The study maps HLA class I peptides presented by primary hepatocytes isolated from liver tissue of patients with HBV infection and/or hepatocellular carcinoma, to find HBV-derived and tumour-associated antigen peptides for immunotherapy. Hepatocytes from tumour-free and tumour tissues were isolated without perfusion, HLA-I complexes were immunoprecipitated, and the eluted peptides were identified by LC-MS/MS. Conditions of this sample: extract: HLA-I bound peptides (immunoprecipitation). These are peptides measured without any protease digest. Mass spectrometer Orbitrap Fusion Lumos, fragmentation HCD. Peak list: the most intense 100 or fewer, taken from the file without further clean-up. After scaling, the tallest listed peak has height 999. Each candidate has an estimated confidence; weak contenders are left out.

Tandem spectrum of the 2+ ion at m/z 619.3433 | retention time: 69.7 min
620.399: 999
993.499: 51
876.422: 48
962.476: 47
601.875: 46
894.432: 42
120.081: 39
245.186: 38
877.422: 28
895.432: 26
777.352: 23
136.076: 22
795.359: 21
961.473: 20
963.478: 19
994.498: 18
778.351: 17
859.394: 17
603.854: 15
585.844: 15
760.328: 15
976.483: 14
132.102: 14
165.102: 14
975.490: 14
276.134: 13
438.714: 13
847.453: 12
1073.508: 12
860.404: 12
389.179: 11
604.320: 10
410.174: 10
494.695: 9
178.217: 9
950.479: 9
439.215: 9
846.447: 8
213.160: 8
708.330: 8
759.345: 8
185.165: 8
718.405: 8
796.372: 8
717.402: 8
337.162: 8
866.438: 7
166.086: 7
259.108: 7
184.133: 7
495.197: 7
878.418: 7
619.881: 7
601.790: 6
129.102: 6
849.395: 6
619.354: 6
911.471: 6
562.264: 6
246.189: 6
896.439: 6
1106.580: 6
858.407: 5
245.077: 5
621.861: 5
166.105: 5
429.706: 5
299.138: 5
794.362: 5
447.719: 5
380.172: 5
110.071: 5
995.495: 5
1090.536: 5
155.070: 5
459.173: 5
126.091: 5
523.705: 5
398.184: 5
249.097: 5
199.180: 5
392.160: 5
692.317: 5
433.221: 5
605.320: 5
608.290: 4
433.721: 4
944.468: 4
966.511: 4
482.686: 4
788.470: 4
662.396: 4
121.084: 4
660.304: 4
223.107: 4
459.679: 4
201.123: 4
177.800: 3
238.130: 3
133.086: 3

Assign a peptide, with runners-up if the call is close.
1) QHAIEESVVLI (prob. 0.99)

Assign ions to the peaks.
m/z 132.102: y1
m/z 245.186: y2
m/z 337.162: b3
m/z 708.330: b6
m/z 795.359: b7
m/z 398.184: b7 2+
m/z 894.432: b8
m/z 447.719: b8 2+
m/z 993.499: b9
m/z 1106.580: b10
m/z 249.097: b2-NH3
m/z 433.221: b4-NH3
m/z 562.264: b5-NH3
m/z 777.352: b7-H2O
m/z 389.179: b7-H2O 2+
m/z 876.422: b8-H2O
m/z 438.714: b8-H2O 2+
m/z 975.490: b9-H2O
m/z 238.130: a2
m/z 866.438: a8
m/z 110.071: Imm-H
m/z 246.189: y2 isotope
m/z 439.215: b8-H2O 2+ isotope
m/z 778.351: b7-H2O isotope
m/z 877.422: b8-H2O isotope
m/z 878.418: b8-H2O 2nd isotope
m/z 895.432: b8 isotope
m/z 896.439: b8 2nd isotope
m/z 994.498: b9 isotope
m/z 995.495: b9 2nd isotope

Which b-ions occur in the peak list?
b3, b6, b7, b8, b9 and b10.

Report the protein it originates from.
Eukaryotic translation initiation factor 3 subunit H (EIF3H, O15372), residues 141 to 151.

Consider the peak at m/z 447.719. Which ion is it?
The peak at m/z 447.719 is assigned to b8 2+, which represents the first 8 residues (QHAIEESV), charge 2+.